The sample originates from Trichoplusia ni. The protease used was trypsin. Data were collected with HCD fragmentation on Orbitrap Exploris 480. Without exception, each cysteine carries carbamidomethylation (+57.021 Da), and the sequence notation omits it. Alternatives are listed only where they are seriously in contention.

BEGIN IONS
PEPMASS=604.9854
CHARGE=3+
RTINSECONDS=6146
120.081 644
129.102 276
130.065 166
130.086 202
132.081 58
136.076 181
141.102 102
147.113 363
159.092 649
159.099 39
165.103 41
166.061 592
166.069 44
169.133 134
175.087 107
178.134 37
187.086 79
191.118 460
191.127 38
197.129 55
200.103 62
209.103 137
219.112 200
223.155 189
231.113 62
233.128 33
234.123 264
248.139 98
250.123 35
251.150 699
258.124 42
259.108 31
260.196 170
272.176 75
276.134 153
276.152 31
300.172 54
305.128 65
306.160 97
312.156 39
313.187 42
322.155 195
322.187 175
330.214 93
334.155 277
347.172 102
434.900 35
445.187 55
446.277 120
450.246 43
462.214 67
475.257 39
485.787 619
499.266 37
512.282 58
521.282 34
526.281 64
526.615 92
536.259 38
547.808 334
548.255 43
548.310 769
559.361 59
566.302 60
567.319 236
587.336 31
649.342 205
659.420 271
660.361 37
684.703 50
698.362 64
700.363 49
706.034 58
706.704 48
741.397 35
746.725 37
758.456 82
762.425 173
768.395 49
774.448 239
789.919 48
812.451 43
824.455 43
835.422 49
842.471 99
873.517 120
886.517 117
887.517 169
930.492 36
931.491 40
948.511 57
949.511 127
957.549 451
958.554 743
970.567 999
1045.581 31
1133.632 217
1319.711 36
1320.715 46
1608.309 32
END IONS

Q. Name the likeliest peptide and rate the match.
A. AFQFWYPVDLRVSGK (high, 99%)

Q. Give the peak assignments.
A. 120.08 immonium F | 129.10 y1-H2O | 130.09 y1-NH3 | 136.08 immonium Y | 147.11 y1 | 159.09 immonium W | 191.12 a2 | 219.11 b2 | 312.16 internal PVD | 330.21 y6++ | 347.17 b3 | 462.21 internal QFW | 485.79 y9++ | 567.32 y10++ | 659.42 y6 | 660.36 y11++ | 774.45 y7 | 873.52 y8 | 970.57 y9 | 1133.63 y10 | 1319.71 y11 | 1320.72 y11 M+1